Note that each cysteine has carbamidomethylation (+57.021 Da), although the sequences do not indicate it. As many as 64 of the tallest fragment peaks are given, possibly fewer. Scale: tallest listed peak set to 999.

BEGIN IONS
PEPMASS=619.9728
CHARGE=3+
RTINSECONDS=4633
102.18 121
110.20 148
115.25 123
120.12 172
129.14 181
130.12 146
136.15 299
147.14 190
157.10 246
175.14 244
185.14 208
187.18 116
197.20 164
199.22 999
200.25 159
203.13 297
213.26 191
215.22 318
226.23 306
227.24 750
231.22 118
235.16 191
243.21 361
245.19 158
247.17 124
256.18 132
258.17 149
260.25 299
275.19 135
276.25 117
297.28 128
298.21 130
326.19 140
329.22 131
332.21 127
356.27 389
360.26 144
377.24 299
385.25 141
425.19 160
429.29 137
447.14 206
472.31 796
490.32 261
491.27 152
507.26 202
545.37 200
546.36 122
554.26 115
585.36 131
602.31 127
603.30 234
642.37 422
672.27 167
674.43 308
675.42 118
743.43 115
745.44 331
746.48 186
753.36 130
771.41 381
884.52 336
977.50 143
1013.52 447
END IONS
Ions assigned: 147.14 [y1] | 377.24 [y3] | 490.32 [y4] | 603.30 [y5] | 674.43 [y6] | 745.44 [y7] | 203.13 [b2] | 332.21 [b3] | 447.14 [b4] | 672.27 [b6] | 743.43 [b7] | 129.14 [y1-H2O] | 258.17 [y2-H2O] | 472.31 [y4-H2O] | 175.14 [a2] | 675.42 [y6 isotope] | 746.48 [y7 isotope]
Possible identities:
#1 SDEDPQAQELAALITEK	99%
PTMs: none; Calculated mass: 1856.9004 Da; Matched intensity: 29%; Backbone bonds with an ion: 11 of 16; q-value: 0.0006; Measured neutral mass: 1856.897 Da; Stretches of unproven order: S1-D2, P5-Q6, Q8-L10, T15-E16

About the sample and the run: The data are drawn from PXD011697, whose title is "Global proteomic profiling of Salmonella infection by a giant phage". Material from Salmonella phage SPN3US was analysed. The sample: material: cells; medium: M9CA medium with glucose. The peptides come from proteins digested with trypsin. MS used: Orbitrap Fusion Lumos. Fragment m/z values are accurate only to about 0.5.